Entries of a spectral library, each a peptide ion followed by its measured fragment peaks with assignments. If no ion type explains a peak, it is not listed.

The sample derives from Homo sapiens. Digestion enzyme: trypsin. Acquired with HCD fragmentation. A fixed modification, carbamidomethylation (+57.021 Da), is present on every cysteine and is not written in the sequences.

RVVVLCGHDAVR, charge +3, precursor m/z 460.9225
```text
• 110.071 → 42 [immonium H]
• 120.081 → 10 [b2-NH3 2+]
• 133.043 → 35 [immonium C(cam)]
• 157.109 → 6 [y1-H2O]
• 158.093 → 9 [y1-NH3]
• 167.093 → 11 [int. GH-CO]
• 175.119 → 58 [y1]
• 195.088 → 9 [int. GH]
• 199.145 → 6 [int. VV]
• 256.178 → 7 [b2]
• 299.159 → 30 [y5 2+]
• 327.252 → 7 [a3]
• 345.225 → 58 [y3]
• 355.246 → 51 [b3]
• 407.685 → 8 [y7 2+]
• 426.319 → 35 [a4]
• 437.287 → 9 [b4-NH3]
• 443.226 → 9 [y4-NH3]
• 454.314 → 100 [b4]
• 518.772 → 12 [b9 2+]
• 539.404 → 27 [a5]
• 567.399 → 55 [b5]
• 597.311 → 23 [y5]
• 654.333 → 54 [y6]
• 699.433 → 7 [a6]
• 727.429 → 8 [b6]
• 756.457 → 25 [a7]
• 784.451 → 34 [b7]
• 797.336 → 7 [y7-NH3]
• 814.364 → 38 [y7]
• 927.448 → 12 [y8]
```
ID confidence: near certain, 99%